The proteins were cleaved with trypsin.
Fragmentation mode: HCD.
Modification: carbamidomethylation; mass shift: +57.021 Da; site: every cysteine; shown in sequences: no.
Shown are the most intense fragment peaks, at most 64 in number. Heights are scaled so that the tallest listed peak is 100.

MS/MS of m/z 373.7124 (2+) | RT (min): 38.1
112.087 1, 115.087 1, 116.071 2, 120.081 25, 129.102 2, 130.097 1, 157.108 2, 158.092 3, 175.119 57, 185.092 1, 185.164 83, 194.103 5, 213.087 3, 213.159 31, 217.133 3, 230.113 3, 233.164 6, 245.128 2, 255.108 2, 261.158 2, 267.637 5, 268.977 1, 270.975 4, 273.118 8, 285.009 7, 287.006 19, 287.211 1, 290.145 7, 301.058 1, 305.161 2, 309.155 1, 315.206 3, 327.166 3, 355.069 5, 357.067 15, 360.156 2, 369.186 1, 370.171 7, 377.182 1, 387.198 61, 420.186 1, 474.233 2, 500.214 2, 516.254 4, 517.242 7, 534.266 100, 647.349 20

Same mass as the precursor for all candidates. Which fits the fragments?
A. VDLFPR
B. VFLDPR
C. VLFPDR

VLFPDR, labeled C.

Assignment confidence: 99%
Marked peaks: {"175.119": "y1", "290.145": "y2", "387.198": "y3", "534.266": "y4", "267.637": "y4^2", "647.349": "y5", "213.159": "b2", "157.108": "y1-18", "158.092": "y1-17", "273.118": "y2-17", "369.186": "y3-18", "370.171": "y3-17", "516.254": "y4-18", "517.242": "y4-17", "185.164": "a2", "185.092": "internal PD-28", "213.087": "internal PD", "217.133": "internal FP-28", "233.164": "internal LF-28", "245.128": "internal FP", "261.158": "internal LF", "360.156": "internal FPD", "112.087": "immonium R-17", "120.081": "immonium F"}